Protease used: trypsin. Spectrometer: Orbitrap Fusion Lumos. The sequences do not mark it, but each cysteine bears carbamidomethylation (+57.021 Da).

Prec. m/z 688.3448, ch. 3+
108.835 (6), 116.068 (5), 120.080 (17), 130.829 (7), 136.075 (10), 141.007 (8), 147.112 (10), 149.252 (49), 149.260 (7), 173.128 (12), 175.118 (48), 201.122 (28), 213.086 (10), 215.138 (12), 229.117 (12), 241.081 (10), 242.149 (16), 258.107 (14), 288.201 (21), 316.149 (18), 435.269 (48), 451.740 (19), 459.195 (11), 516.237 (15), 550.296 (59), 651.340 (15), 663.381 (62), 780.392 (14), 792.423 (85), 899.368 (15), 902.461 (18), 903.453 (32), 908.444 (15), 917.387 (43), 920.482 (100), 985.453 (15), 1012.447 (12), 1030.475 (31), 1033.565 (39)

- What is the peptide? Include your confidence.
  SDLEANSEALIQEIDFLR
Est. probability: 0.99

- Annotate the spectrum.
  920.48 y7, 792.42 y6, 663.38 y5, 550.30 y4, 175.12 y1, 435.27 y3, 917.39 b9, 1033.57 y8, 903.45 y7-NH3, 1030.48 b10, 201.12 internal-DL-CO, 288.20 y2, 451.74 y7-H2O++, 902.46 y7-H2O, 316.15 b3, 120.08 imm(F), 242.15 internal-IQ, 899.37 b9-H2O, 258.11 internal-QE, 229.12 internal-DL, 1012.45 b10-H2O

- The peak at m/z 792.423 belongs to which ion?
  The ion y6 gives the peak at m/z 792.423; it corresponds to the last 6 residues (EIDFLR), charge 1+.

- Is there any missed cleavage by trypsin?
  None.

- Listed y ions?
  y1, y2, y3, y4, y5, y6, y7 and y8.

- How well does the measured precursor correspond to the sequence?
  The calculated value is m/z 688.3479, and the resulting error is -4.5 ppm.